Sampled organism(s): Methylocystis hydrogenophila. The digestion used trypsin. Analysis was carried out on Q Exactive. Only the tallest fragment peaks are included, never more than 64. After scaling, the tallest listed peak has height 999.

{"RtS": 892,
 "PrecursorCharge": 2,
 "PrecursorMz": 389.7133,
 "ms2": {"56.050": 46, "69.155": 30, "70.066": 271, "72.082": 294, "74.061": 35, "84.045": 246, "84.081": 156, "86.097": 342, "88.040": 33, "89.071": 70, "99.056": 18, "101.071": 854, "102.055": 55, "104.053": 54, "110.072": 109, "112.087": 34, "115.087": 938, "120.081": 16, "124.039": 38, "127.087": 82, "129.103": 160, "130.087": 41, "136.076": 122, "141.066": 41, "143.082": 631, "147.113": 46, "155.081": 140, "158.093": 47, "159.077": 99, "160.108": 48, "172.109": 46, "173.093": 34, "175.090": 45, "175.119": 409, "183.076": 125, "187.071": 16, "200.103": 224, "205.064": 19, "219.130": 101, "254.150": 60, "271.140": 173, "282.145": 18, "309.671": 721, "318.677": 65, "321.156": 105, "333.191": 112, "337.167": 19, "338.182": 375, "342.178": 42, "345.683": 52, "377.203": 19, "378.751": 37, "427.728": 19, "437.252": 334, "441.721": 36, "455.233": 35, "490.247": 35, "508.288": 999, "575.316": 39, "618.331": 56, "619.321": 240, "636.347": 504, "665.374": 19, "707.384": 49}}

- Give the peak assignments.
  {"y1": 175.12, "y2": 338.18, "y3": 437.25, "y4": 508.29, "y5": 636.35, "y5^2+": 318.68, "y6": 707.38, "b2": 143.08, "b3": 271.14, "b4": 342.18, "y1-NH3": 158.09, "y2-NH3": 321.16, "y5-NH3": 619.32, "y6-NH3^2+": 345.68, "a2": 115.09, "internal AQ-CO": 172.11, "internal AQ": 200.10, "imm V": 72.08, "imm Q-NH3": 84.05, "imm Q": 101.07, "imm R-NH3": 112.09, "imm Y": 136.08}

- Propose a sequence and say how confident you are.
  1. AAQAVYR (prob. 0.99)

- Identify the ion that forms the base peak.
  The peak at m/z 508.288 comes from y4, that is, the last 4 residues (AVYR), charge 1+.

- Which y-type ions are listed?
  y1, y2, y3, y4, y5 and y6.